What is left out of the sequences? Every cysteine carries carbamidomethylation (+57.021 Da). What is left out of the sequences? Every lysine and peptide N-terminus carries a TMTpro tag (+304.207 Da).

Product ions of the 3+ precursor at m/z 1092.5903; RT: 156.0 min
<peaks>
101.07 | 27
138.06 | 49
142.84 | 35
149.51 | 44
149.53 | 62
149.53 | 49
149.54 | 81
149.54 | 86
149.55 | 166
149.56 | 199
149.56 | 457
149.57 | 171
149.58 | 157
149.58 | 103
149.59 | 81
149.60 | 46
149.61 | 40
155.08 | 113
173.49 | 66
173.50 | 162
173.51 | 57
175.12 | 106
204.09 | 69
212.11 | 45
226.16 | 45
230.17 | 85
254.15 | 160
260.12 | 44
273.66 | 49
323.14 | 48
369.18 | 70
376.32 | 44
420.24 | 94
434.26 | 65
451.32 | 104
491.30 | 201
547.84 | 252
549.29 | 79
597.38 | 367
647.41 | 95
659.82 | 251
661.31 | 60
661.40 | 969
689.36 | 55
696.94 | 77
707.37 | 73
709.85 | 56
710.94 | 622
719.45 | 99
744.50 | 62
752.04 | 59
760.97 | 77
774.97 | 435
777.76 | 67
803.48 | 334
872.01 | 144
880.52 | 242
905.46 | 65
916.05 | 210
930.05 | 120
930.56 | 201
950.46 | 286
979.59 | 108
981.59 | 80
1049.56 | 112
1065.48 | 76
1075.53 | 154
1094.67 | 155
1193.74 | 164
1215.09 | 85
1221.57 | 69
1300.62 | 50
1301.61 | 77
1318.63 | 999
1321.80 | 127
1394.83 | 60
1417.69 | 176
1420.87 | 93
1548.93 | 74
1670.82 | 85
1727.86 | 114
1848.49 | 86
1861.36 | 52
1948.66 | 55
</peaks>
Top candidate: DKELVQVQGPGVVPGVDNESASSSIR 0.90
Modifications: only the fixed ones | Chemical formula: C128[13C]14H237N35[15N]4O48 | Calculated mass: 3274.7654 Da | Precursor error: -5.0 ppm | Share of listed intensity explained: 63% | Bonds covered: 16 of 25 | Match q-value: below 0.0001 | Source protein: Proton-activated chloride channel (Pacc1, Q9D771) | Protein positions: 31-56 | Measured neutral mass: 3274.749 Da
Peak identities: 101.07 Imm-Q | 155.08 int GP | 175.12 y1 | 212.11 int GPG | 254.15 int PGV | 369.18 int PGVD | 420.24 b1 | 491.30 b3^2 | 547.84 b4^2 | 597.38 b5^2 | 659.82 y13^2 | 661.40 b6^2 | 689.36 y7-18 | 707.37 y7 | 710.94 b7^2 | 774.97 b8^2 | 803.48 b9^2 | 872.01 b11-17^2 | 880.52 b11^2 | 930.05 b12^2 | 930.56 b12^2 isotope | 950.46 y9 | 979.59 b13^2 | 981.59 b3 | 1065.48 y10 | 1094.67 b4 | 1193.74 b5 | 1221.57 y12 | 1300.62 y13-18 | 1301.61 y13-17 | 1318.63 y13 | 1321.80 b6 | 1417.69 y14 | 1420.87 b7 | 1548.93 b8 | 1727.86 y18

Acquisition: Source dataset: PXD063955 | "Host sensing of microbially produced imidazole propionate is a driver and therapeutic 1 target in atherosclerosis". Taxonomy: Mus musculus. Cleavage enzyme: trypsin. Acquisition: HCD on Orbitrap Fusion.